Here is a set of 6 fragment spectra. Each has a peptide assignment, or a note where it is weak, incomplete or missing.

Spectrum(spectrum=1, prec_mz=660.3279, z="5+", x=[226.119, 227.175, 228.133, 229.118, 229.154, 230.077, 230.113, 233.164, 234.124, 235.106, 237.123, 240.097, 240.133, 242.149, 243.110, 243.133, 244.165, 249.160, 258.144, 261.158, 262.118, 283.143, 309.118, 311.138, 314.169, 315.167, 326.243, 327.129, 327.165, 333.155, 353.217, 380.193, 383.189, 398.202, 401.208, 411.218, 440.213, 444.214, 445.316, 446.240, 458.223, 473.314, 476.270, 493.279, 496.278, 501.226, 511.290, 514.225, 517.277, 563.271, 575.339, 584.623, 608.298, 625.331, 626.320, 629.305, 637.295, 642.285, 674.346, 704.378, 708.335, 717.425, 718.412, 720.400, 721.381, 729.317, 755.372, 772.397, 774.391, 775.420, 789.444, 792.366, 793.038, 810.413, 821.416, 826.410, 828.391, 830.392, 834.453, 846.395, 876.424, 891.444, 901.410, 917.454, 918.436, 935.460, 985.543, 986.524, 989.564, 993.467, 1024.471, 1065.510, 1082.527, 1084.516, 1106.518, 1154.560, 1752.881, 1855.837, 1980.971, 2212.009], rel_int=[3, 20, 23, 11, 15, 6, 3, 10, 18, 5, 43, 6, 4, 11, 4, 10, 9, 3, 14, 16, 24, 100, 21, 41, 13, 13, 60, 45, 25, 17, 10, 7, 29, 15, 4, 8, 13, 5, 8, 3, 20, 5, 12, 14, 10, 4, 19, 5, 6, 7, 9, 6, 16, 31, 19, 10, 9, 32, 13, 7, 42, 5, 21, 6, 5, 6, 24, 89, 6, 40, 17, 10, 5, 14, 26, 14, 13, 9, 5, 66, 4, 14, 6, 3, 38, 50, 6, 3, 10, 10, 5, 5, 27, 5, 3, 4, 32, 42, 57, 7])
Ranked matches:
  ESQLPALAIYESVDDKWDTLPIAEVTVEK and a calcium ion in place of two protons (+37.947 Da), position not fixed by the fragments, weak
Ion assignments: b3-H2O = 327.129; y7 = 775.420; b4 = 458.223; b6 = 626.320; b6-H2O = 608.298; y9++ = 493.279; y2-H2O = 258.144; y15++ = 891.444; b4-H2O = 440.213; y4 = 476.270; y20+++ = 792.366; y5 = 575.339; y6 = 704.378; y19 = 2212.009; y9 = 985.543; b7-H2O = 721.381; y19++ = 1106.518

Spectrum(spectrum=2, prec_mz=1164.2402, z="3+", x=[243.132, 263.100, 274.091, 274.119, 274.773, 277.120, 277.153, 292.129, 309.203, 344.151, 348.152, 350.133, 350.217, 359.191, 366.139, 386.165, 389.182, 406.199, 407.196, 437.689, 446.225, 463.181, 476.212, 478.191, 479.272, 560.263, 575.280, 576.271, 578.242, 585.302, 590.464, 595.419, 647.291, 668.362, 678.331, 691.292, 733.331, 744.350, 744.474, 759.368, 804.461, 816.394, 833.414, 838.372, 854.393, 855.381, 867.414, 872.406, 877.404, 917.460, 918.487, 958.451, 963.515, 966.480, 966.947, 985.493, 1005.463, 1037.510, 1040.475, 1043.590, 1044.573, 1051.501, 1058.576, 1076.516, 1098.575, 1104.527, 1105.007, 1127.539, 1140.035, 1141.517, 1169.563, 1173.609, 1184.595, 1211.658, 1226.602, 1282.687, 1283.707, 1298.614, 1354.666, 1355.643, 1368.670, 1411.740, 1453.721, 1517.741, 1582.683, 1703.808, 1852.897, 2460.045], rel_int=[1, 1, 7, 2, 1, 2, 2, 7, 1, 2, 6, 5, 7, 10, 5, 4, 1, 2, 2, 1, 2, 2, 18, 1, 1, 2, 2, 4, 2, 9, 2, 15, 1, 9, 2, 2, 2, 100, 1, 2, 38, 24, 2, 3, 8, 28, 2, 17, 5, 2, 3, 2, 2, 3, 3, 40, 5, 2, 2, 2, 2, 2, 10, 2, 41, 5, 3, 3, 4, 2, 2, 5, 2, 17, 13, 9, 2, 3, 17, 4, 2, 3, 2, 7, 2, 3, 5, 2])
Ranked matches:
  VLHPPPDQENVQYADLDFEAILLQPSNSPDK via the M+1 peak, moderate
Ion assignments: y7 = 744.350; y10 = 1098.575; y9 = 985.493; y8-NH3 = 855.381; b12 = 1354.666; y8 = 872.406; y11 = 1211.658; b11 = 1226.602; y3 = 359.191; y12 = 1282.687; y8-H2O = 854.393; b3 = 350.217; internal-QY = 292.129; b13 = 1517.741; internal-FEA = 348.152; b19++ = 1104.527; internal-YAD = 350.133; internal-PSNS = 386.165; b20++ = 1140.035; b15 = 1703.808; y13 = 1411.740; b10 = 1127.539; b13++ = 759.368; y4 = 446.225; internal-DFEA = 463.181; y5 = 560.263; y6 = 647.291; internal-DF = 263.100; internal-QYAD = 478.191

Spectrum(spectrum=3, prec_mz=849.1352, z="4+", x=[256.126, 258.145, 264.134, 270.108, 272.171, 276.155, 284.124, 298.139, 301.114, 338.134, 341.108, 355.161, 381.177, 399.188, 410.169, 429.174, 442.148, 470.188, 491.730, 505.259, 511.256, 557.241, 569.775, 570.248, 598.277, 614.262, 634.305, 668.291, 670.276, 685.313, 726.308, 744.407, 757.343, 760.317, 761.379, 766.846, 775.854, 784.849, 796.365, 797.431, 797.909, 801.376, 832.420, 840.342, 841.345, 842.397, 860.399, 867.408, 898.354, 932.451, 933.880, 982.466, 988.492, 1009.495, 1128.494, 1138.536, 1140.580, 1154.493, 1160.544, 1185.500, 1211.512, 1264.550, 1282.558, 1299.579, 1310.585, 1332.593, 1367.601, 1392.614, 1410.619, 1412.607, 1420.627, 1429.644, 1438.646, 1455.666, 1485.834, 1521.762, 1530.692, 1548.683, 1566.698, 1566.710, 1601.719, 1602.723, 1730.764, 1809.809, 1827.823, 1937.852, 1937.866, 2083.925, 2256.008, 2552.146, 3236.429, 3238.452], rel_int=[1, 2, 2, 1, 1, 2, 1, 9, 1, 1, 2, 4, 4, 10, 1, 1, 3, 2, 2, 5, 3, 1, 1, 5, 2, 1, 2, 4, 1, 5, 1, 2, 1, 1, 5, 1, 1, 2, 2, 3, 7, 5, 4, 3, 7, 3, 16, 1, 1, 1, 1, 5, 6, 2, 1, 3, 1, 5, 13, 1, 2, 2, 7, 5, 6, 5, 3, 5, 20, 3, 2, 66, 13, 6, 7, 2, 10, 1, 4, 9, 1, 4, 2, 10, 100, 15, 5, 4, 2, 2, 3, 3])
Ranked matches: unknown

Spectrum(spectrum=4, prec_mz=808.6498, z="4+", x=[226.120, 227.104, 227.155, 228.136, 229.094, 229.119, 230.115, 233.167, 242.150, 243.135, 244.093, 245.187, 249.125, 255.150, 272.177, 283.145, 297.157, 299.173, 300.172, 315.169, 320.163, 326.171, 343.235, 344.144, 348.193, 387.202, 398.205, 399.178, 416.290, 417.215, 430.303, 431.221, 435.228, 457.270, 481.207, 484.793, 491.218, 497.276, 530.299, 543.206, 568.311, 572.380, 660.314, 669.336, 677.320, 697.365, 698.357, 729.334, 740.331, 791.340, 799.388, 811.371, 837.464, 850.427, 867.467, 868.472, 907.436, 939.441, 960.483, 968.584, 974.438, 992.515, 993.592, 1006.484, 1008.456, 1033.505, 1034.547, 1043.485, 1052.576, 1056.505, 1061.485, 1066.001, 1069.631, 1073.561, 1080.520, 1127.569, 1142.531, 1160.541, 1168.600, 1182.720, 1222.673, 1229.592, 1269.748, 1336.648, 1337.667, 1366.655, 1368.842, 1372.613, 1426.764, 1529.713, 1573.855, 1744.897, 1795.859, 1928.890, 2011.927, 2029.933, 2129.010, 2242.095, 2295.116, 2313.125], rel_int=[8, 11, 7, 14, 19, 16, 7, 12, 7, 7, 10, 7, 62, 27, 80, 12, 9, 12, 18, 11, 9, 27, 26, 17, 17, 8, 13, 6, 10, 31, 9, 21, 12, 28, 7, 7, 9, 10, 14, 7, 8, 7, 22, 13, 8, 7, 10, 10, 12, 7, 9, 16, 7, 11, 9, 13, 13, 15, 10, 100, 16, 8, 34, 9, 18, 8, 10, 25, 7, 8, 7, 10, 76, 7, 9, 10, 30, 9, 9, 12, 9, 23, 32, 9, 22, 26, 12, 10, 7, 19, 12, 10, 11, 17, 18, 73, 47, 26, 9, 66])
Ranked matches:
  WISLNTVALVTDNAVYHWSM[Carbamidomethyl]EGESQPVK, very weak
Ion assignments: a2 = 272.177; y3 = 343.235; y24++ = 1366.655; y9-H2O = 1043.485; b2 = 300.172; y17-H2O++ = 1008.456; b8-NH3 = 868.472; b6-NH3 = 698.357; b24-NH3++ = 1372.613; b8-H2O = 867.467; y12+++ = 491.218; b3 = 387.202; b6-H2O = 697.365; y9 = 1061.485

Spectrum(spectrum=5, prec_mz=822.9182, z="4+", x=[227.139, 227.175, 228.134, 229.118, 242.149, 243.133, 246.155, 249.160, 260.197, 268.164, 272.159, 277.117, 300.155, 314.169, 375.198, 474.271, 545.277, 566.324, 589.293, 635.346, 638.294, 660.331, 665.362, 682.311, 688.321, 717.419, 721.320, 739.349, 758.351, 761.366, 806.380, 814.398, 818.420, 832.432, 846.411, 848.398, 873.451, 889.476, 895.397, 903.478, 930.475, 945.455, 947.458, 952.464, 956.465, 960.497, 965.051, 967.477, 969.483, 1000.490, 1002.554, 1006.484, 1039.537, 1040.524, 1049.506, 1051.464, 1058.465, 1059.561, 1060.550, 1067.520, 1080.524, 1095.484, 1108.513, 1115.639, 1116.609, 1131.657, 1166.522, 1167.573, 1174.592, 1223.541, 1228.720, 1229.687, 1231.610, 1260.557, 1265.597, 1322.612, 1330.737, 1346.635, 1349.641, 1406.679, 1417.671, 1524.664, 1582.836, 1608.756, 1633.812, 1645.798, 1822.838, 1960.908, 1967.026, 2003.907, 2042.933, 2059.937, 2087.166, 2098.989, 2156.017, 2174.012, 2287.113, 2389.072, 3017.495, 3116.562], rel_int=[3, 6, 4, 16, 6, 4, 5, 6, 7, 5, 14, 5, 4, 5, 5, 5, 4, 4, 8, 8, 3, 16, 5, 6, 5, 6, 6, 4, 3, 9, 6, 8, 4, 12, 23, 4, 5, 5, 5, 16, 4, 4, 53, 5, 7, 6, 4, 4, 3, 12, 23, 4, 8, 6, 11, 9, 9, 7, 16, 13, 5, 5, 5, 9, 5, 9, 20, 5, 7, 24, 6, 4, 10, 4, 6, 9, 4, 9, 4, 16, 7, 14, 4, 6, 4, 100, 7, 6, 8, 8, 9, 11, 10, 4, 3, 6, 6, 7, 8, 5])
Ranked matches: no reliable match

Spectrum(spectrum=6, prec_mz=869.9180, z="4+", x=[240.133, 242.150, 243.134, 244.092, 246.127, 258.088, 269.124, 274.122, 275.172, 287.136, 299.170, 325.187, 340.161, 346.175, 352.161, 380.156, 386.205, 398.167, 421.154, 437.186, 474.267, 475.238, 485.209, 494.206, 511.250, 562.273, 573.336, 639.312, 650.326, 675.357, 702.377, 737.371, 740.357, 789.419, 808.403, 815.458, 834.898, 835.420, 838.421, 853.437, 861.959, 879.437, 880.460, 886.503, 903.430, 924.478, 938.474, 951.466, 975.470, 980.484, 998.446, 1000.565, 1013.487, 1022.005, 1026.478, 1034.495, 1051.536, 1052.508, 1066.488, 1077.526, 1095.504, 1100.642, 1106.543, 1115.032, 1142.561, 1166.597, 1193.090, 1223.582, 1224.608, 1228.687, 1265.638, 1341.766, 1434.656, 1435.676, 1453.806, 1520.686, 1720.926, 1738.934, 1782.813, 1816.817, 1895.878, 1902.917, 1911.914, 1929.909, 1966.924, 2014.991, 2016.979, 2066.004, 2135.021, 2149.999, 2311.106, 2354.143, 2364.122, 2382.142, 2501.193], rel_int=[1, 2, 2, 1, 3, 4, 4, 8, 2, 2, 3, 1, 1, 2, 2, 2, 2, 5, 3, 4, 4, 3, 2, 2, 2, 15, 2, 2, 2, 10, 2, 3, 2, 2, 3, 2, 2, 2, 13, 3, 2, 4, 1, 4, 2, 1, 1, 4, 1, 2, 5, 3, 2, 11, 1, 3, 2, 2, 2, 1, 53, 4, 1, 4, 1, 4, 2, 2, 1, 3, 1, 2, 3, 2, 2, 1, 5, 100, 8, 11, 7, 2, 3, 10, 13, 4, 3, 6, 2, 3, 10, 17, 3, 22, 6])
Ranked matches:
  SAQLGDAVQLAC[Carbamidomethyl]LPPAGEILPNGAPC[Carbamidomethyl]YISGWGR plus a potassium ion in place of a proton (+37.956 Da), site not determined, weak
Ion assignments: y9 = 1095.504; b24 = 2382.142; a24 = 2354.143; y5 = 562.273; y7 = 838.421; b18 = 1816.817; y6 = 675.357; b19 = 1929.909; b23 = 2311.106; y8 = 998.446; internal-C[Carbamidomethyl]YI = 437.186; y19 = 2014.991; b3-H2O = 269.124; b19-H2O = 1911.914; y4 = 475.238; b24-H2O = 2364.122; internal-PC[Carbamidomethyl]Y = 421.154; y13 = 1434.656; internal-QLG = 299.170; b3 = 287.136; y22++ = 1193.090; y11 = 1223.582; internal-PNGA = 340.161; internal-LPN = 325.187

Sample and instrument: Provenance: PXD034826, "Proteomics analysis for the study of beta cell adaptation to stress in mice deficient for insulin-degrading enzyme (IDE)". The sample is from Mus musculus. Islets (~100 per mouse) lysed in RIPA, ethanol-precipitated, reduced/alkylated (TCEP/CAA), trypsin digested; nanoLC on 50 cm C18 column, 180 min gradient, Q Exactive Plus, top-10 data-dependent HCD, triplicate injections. Proteolysis was carried out with trypsin. These are deconvoluted peaks, so an ion of higher charge, the precursor included, can appear at its 1+ m/z.